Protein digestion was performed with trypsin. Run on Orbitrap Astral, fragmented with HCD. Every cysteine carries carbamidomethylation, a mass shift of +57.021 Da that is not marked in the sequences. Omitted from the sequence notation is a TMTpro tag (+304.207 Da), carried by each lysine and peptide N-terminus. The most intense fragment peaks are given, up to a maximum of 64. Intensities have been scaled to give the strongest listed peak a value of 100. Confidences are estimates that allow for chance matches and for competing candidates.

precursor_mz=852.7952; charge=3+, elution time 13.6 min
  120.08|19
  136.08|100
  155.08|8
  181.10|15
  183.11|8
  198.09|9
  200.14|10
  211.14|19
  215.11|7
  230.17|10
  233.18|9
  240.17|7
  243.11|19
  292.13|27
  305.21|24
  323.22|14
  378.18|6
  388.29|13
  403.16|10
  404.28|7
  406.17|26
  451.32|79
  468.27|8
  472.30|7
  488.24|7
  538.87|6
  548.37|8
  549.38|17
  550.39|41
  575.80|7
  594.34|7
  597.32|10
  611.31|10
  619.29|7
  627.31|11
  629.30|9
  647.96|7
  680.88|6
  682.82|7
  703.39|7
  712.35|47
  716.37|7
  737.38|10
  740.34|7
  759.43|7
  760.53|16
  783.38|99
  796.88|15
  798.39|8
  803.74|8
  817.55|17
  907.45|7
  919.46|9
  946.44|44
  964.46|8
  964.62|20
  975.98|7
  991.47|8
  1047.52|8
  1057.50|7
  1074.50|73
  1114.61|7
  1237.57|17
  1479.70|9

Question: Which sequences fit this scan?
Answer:
#1 YEDAYQYQNIFGPLVK 99%

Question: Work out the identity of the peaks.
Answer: 120.08 F immonium, 136.08 Y immonium, 155.08 int. GP, 211.14 int. PL, 215.11 int. QN-28, 243.11 int. QN, 292.13 int. YQ, 305.21 intact tag, 406.17 int. YQN, 451.32 y1, 468.27 b1, 550.39 y2, 597.32 b2, 712.35 b3, 760.53 y4, 783.38 b4, 817.55 y5, 946.44 b5, 964.62 y6, 1074.50 b6, 1237.57 b7

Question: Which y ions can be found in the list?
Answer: y1, y2, y4, y5 and y6.